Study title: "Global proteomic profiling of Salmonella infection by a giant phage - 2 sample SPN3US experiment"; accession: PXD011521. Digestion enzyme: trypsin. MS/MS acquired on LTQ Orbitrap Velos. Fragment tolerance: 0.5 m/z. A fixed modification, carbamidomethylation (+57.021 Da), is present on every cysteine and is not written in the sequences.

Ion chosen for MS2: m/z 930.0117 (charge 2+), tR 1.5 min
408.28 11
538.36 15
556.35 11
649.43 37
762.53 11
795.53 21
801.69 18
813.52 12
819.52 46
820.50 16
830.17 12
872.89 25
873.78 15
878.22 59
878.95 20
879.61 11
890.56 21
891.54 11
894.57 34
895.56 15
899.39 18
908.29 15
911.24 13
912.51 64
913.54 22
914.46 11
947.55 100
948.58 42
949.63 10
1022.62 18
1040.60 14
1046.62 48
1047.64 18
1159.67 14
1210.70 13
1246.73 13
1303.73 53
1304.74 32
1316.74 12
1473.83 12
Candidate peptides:
- SGIGAGIGSLVGAGIGALSSSK 99%
Mods: none
Explained intensity: 77%
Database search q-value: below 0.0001
Measured neutral mass: 1858.009 Da
Fragment matches:
408.28 11 y4
538.36 15 b7-18
556.35 11 b7
649.43 37 y7
762.53 11 y8
795.53 21 b10-18
801.69 18 y19^2+
813.52 12 b10
819.52 46 y9
820.50 16 y9 isotope
830.17 12 unknown
872.89 25 unknown
873.78 15 unknown
878.22 59 unknown
878.95 20 unknown
879.61 11 unknown
890.56 21 y10
891.54 11 y10 isotope
894.57 34 b11-18
895.56 15 b11-18 isotope
899.39 18 unknown
908.29 15 unknown
911.24 13 unknown
912.51 64 b11
913.54 22 b11 isotope
914.46 11 unknown
947.55 100 y11
948.58 42 y11 isotope
949.63 10 unknown
1022.62 18 b13-18
1040.60 14 b13
1046.62 48 y12
1047.64 18 y12 isotope
1159.67 14 y13
1210.70 13 b15
1246.73 13 y14
1303.73 53 y15
1304.74 32 y15 isotope
1316.74 12 unknown
1473.83 12 y17